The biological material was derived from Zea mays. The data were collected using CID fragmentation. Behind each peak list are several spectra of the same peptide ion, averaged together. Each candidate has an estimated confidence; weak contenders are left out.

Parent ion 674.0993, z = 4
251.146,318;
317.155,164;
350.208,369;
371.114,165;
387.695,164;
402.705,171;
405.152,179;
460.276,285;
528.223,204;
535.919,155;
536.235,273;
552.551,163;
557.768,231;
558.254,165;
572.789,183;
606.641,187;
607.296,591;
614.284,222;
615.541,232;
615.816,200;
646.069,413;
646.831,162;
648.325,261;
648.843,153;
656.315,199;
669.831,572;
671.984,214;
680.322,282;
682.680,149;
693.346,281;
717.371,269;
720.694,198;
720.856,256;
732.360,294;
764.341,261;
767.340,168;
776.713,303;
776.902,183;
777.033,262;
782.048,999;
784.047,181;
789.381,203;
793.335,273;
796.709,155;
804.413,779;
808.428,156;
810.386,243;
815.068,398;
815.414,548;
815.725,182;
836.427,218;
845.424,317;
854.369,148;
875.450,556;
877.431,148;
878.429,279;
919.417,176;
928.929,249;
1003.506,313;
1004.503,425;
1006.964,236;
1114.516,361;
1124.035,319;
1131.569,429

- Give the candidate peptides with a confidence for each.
    IHVPSDDLQHALHVQQASEQTALR [high, 99%]

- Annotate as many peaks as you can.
  b2 251.146, b3 350.208, y7++ 402.705, y4 460.276, PSDDL internal 528.223, y10-NH3++ 557.768, b11++ 607.296, y11++ 615.816, p-NH3++++ 669.831, y6 717.371, y19+++ 720.694, b13++ 732.360, b7 764.341, y21+++ 782.048, y7 804.413, y22+++ 815.068, y22+++ isotope 815.414, y15-NH3++ 836.427, y8 875.450, b8 877.431, y9 1003.506, y10-NH3 1114.516, y20++ 1124.035, y10 1131.569

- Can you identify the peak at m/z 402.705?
  m/z 402.705, ion y7++, the last 7 residues (SEQTALR), charge 2+.

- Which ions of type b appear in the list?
  b2, b3, b7, b8, b11 and b13.

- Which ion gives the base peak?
  The peak at m/z 782.048 comes from y21+++, that is, the last 21 residues (PSDDLQHALHVQQASEQTALR), charge 3+.

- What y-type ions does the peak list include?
  y4, y6, y7, y8, y9, y10, y11, y19, y20, y21 and y22.